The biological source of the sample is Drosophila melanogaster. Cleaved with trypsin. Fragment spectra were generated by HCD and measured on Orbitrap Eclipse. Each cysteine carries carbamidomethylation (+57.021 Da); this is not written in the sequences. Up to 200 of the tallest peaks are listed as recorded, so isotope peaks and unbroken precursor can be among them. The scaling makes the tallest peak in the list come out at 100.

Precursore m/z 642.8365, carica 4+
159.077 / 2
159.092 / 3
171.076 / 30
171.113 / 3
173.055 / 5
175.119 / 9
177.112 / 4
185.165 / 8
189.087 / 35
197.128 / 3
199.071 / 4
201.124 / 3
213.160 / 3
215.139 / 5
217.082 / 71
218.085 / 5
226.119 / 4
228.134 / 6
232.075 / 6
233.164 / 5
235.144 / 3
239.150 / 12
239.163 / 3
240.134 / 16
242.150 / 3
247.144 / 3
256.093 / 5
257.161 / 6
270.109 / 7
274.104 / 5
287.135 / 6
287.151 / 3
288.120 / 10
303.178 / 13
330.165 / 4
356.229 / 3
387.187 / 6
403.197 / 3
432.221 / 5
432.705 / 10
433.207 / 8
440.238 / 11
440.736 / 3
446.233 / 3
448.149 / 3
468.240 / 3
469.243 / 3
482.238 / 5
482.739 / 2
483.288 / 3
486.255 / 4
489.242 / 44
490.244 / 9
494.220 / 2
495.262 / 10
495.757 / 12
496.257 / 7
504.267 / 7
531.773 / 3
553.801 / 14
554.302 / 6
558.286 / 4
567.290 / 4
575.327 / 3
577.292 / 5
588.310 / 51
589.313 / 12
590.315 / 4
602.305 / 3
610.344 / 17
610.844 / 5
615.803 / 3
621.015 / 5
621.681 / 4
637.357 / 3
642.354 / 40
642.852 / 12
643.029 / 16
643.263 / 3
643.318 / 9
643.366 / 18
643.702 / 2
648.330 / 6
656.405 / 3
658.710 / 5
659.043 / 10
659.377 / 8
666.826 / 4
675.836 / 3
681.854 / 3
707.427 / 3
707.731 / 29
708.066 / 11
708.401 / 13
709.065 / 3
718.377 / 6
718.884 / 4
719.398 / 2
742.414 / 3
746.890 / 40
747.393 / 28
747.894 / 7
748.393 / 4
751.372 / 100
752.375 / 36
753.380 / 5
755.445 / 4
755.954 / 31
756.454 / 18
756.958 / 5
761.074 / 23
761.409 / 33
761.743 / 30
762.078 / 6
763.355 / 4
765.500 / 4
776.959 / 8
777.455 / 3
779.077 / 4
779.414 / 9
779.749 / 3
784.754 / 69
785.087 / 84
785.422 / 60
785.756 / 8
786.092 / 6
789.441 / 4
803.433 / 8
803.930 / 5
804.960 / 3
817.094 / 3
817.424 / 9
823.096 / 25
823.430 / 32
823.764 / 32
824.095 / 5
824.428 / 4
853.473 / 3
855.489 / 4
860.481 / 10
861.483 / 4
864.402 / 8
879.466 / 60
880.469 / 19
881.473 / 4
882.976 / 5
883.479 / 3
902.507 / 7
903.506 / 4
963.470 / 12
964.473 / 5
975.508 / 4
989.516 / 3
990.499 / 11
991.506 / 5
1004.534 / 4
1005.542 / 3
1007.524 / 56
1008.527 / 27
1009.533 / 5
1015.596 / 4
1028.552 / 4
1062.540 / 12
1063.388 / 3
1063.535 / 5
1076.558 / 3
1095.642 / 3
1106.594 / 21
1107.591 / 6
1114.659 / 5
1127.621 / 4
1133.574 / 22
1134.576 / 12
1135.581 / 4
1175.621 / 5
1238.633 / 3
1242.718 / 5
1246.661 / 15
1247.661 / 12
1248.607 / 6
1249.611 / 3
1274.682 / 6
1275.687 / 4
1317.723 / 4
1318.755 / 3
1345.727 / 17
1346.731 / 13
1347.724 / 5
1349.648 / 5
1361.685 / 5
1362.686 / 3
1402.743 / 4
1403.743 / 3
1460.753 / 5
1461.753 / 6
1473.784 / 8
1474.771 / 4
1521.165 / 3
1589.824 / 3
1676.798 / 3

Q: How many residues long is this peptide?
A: The peptide has 23 residues.

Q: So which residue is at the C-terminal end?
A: Arginine (R)

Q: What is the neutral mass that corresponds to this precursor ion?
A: A neutral mass of 2567.317 Da follows from (m/z − 1.00728) × 4.

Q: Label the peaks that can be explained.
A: 175.12 y(1); 303.18 y(3); 432.22 y(4); 489.24 y(5); 588.31 y(6); 751.37 y(7); 879.47 y(8); 440.24 y(8) 2+; 1007.52 y(9); 504.27 y(9) 2+; 1106.59 y(10); 553.80 y(10) 2+; 610.34 y(11) 2+; 718.38 y(13) 2+; 746.89 y(14) 2+; 803.43 y(15) 2+; 621.02 y(17) 3+; 658.71 y(18) 3+; 707.73 y(19) 3+; 761.07 y(20) 3+; 784.75 y(21) 3+; 823.10 y(22) 3+; 217.08 b(2); 288.12 b(3); 448.15 b(4); 864.40 b(7); 432.71 b(7) 2+; 963.47 b(8); 482.24 b(8) 2+; 1076.56 b(9); 1133.57 b(10); 567.29 b(10) 2+; 1349.65 b(12); 989.52 y(9)-H2O; 990.50 y(9)-NH3; 495.26 y(9)-H2O 2+; 495.76 y(9)-NH3 2+; 199.07 b(2)-H2O; 270.11 b(3)-H2O; 558.29 b(10)-H2O 2+; 189.09 a(2); 171.11 internal IG; 185.17 internal VI-CO; 213.16 internal VI; 228.13 internal VQ; 232.08 internal AC; 256.09 internal GSE-H2O; 257.16 internal QK; 274.10 internal GSE; 330.17 internal SEL; 356.23 internal VQK; 387.19 internal IGSE; 577.29 internal CFIR; 218.09 b(2) 13C; 433.21 b(7) 2+ 13C; 440.74 y(8) 2+ 13C; 482.74 b(8) 2+ 13C; 490.24 y(5) 13C; 496.26 y(9)-NH3 2+ 13C; 554.30 y(10) 2+ 13C; 589.31 y(6) 13C; 590.32 y(6) 13C2; 610.84 y(11) 2+ 13C; 659.04 y(18) 3+ 13C; 659.38 y(18) 3+ 13C2; 708.07 y(19) 3+ 13C; 708.40 y(19) 3+ 13C2; 718.88 y(13) 2+ 13C; 747.39 y(14) 2+ 13C; 747.89 y(14) 2+ 13C2; 748.39 y(14) 2+ 13C3; 752.38 y(7) 13C; 753.38 y(7) 13C2; 761.41 y(20) 3+ 13C; 761.74 y(20) 3+ 13C2; 762.08 y(20) 3+ 13C3; 785.09 y(21) 3+ 13C; 785.42 y(21) 3+ 13C2; 785.76 y(21) 3+ 13C3; 803.93 y(15) 2+ 13C; 823.43 y(22) 3+ 13C; 823.76 y(22) 3+ 13C2; 824.10 y(22) 3+ 13C3; 880.47 y(8) 13C; 881.47 y(8) 13C2; 964.47 b(8) 13C; 991.51 y(9)-NH3 13C; 1008.53 y(9) 13C; 1009.53 y(9) 13C2; 1107.59 y(10) 13C; 1134.58 b(10) 13C; 1135.58 b(10) 13C2

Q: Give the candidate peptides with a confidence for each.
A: TDACFIRVIGSELVQKYVGEGAR
ID confidence: 99%
Other possibilities: none found

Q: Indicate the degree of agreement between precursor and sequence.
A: Theoretical m/z = 642.8364, thus error = +0.1 ppm.

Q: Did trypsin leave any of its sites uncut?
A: 2, namely after R7 and K16.